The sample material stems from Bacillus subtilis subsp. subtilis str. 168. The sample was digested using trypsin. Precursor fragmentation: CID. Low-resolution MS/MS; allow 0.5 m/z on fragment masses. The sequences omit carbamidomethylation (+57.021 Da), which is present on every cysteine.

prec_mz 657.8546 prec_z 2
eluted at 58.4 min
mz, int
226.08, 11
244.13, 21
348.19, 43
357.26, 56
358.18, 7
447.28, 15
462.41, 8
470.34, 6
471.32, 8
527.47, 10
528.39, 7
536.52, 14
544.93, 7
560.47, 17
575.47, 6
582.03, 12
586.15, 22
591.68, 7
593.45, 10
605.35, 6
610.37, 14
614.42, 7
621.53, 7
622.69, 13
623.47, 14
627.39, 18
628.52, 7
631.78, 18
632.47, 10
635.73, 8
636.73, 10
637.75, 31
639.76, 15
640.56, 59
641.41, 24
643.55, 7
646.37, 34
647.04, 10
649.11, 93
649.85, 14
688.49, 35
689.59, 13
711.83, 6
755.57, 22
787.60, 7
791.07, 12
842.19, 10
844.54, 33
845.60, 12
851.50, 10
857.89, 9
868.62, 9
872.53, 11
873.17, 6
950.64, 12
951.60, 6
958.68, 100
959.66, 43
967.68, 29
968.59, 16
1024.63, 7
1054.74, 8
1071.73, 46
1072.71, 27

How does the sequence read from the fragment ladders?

Taking the precursor at m/z 657.8546 with its charge of 2+, we get a neutral mass of 1313.695 Da.

With water plus a proton (19.018) as the starting point, the y ladder from the C-terminus reads:
y(n) 348.19: +329.17 = residues not identified by this step
y(n) 447.28: +99.09 = V
y(n) 560.47: +113.19 = L/I
y(n) 688.49: +128.02 = K/Q
y(n) 787.60: +99.11 = V
y(n) 844.54: +56.94 = G
y(n) 958.68: +114.14 = N
y(n) 1071.73: +113.05 = L/I
Gap between the last y ion and the whole peptide (MH+): 242.97 = possibly D + K/Q, or E + N, or G + W, or R + S

b ions in order from the N-terminus, measured from a proton (1.007):
b2 244.13: +243.12 = possibly D + K/Q, or E + N, or G + W, or R + S
b3 357.26: +113.13 = L/I
b4 471.32: +114.06 = N
b(n) 627.39: +156.07 = possibly R, or G + V
b(n) 755.57: +128.18 = K/Q
b(n) 868.62: +113.05 = L/I
b(n) 967.68: +99.06 = V
b(n) 1024.63: +56.95 = G
What remains between the final b ion and the whole peptide (MH+, less water)? 272.06 = residues not identified by this step

Result: [243.12 Da]LNGV(K/Q)LVG[272.06 Da], incomplete where a mass is shown. Mass does not tell L from I, so L stands for either.

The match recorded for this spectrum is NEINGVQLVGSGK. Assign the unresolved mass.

NE weighs 243.086, for the gap of 243.12.
SGK weighs 272.148, for the gap of 272.06.
Total: 1313.694 Da calculated, 1313.695 Da from the precursor.

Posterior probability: 99%
Ions assigned:
226.08,b2-H2O
244.13,b2
348.19,y4
357.26,b3
358.18,b3 isotope
447.28,y5
471.32,b4
536.52,y11 2+
560.47,y6
610.37,b6-NH3
627.39,b6
628.52,b6 isotope
649.11,p-H2O 2+
688.49,y7
689.59,y7 isotope
755.57,b7
787.60,y8
844.54,y9
845.60,y9 isotope
851.50,b8-NH3
868.62,b8
950.64,b9-NH3
951.60,b9-NH3 isotope
958.68,y10
959.66,y10 isotope
967.68,b9
968.59,b9 isotope
1024.63,b10
1071.73,y11
1072.71,y11 isotope